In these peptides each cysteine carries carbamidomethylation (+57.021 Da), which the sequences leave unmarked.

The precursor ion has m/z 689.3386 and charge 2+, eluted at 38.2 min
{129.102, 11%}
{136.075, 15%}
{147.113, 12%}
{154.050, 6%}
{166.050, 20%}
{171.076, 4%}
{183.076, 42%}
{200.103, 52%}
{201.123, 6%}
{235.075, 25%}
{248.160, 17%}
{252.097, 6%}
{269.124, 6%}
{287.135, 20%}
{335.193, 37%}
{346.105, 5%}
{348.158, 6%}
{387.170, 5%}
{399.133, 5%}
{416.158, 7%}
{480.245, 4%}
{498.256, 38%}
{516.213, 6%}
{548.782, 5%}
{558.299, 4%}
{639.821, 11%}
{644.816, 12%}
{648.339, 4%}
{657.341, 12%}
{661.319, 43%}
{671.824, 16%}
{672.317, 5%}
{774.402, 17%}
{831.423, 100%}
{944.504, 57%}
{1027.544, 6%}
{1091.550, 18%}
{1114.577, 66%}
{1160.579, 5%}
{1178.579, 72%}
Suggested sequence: AQSM[Oxidation]LGLYYSTK, probability 0.99
Molecular formula: C61H96N14O20S
Monoisotopic mass: 1376.6646 Da
Measured neutral mass: 1376.663 Da
Order not shown by the fragments: A1-Q2
Interpreted peaks:
{129.102, 11%} [y1-H2O]
{136.075, 15%} [immonium Y]
{147.113, 12%} [y1]
{154.050, 6%} [?]
{166.050, 20%} [?]
{171.076, 4%} [?]
{183.076, 42%} [b2-NH3]
{200.103, 52%} [b2]
{201.123, 6%} [?]
{235.075, 25%} [int. SM[Oxidation]]
{248.160, 17%} [y2]
{252.097, 6%} [?]
{269.124, 6%} [b3-H2O]
{287.135, 20%} [b3]
{335.193, 37%} [y3]
{346.105, 5%} [?]
{348.158, 6%} [int. SM[Oxidation]L]
{387.170, 5%} [?]
{399.133, 5%} [?]
{416.158, 7%} [b4-H2O]
{480.245, 4%} [y4-H2O]
{498.256, 38%} [y4]
{516.213, 6%} [?]
{548.782, 5%} [?]
{558.299, 4%} [?]
{639.821, 11%} [?]
{644.816, 12%} [y11-H2O 2+]
{648.339, 4%} [?]
{657.341, 12%} [prec-CH4SO 2+]
{661.319, 43%} [y5]
{671.824, 16%} [?]
{672.317, 5%} [?]
{774.402, 17%} [y6]
{831.423, 100%} [y7]
{944.504, 57%} [y8]
{1027.544, 6%} [y9-CH4SO]
{1091.550, 18%} [y9]
{1114.577, 66%} [y10-CH4SO]
{1160.579, 5%} [?]
{1178.579, 72%} [y10]

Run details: Sample from Homo sapiens. Protease for the digest: trypsin. Fragmentation was carried out by HCD.